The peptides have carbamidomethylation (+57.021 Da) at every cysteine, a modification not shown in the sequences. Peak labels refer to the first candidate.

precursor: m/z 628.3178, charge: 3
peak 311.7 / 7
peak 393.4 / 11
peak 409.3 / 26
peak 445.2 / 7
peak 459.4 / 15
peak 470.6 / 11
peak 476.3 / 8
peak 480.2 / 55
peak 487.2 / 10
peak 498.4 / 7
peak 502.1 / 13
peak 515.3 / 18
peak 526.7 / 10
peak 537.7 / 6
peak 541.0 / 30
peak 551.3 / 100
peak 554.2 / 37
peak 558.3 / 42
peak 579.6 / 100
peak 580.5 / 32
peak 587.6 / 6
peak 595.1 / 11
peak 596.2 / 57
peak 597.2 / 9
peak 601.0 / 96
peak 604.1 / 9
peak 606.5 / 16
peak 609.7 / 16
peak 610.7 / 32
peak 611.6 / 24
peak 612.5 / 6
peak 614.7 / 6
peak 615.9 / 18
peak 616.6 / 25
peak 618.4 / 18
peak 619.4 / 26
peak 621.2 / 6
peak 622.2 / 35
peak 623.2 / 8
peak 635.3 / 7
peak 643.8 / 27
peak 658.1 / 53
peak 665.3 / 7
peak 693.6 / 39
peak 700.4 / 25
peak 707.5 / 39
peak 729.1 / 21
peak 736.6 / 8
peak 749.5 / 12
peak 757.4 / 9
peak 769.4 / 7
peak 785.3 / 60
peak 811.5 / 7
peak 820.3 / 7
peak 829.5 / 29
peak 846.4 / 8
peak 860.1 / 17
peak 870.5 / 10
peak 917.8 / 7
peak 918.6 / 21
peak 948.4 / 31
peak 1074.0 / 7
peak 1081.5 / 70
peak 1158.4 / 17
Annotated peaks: 480.2 is y4, 551.3 is y5, 622.2 is y6, 311.7 is y6 2+, 785.3 is y7, 393.4 is y7 2+, 948.4 is y8, 1158.4 is y10, 643.8 is y11 2+, 700.4 is y12 2+, 757.4 is y13 2+, 829.5 is y15 2+, 811.5 is b15 2+, 459.4 is b9-H2O 2+, 541.0 is b10-H2O 2+, 693.6 is b13-H2O 2+, 729.1 is b14-H2O 2+, 860.1 is b16-H2O 2+, 623.2 is y6 iso1
Best hit: QPGSNIKPLYYAAAM[Oxidation]DK
Confidence: 99%
Chemical formula: C84H131N21O26S
Share of listed intensity explained: 36%
Cleavages seen: 11 of 16
Protein: Penicillin-binding protein 1A (pbpF, A0A1F2PIV6)
Organism: Acetobacterium wieringae
Residues the ladder does not order: Q1-P2, G3-S4, P8-L9, A14-M15, D16-K17

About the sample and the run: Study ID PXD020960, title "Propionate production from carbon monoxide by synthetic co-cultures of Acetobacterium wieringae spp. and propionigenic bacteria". Species in the dataset: Acetobacterium wieringae and Anaerotignum neopropionicum DSM 3847. Experimental condition: strain: Acetobacterium wieringae strain JM + Anaerotignum neopropionicum DSM 3847; material: cell pellet; treatment: carbon monoxide with 20 mM acetate; medium: basal medium with 1 mM formate, 0.1 g/L yeast extract, 20 mM acetate, CO/N2/CO2 (50:30:20) headspace; time: day 4; extract: SDS lysate, in-gel trypsin digest; fraction: gel slice 1. Cleavage enzyme: trypsin. Spectra from LTQ Orbitrap, fragmentation method CID. The fragment scans are low resolution (about ±0.5 m/z).